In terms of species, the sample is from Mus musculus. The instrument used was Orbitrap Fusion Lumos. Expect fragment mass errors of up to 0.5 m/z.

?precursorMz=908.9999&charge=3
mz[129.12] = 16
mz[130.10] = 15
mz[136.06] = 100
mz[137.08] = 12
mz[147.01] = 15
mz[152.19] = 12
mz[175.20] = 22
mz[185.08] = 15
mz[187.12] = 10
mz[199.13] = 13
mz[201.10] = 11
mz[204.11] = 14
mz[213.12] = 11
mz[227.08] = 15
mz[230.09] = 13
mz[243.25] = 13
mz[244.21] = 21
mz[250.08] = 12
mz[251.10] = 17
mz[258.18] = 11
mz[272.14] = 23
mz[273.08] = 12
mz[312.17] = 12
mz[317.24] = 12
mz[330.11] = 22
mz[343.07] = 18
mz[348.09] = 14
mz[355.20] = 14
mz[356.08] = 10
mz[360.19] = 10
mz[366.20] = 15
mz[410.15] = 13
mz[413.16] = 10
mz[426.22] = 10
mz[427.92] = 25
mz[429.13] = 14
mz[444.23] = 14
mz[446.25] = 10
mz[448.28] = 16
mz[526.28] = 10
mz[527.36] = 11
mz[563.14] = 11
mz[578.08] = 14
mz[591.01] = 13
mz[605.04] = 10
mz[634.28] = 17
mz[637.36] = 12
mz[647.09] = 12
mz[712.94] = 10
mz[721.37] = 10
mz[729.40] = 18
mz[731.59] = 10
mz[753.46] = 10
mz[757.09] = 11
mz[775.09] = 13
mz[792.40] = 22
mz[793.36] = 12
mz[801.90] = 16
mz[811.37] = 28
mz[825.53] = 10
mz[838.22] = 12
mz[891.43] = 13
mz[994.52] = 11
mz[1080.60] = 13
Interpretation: no reliable match
Neutral mass: 2723.978 Da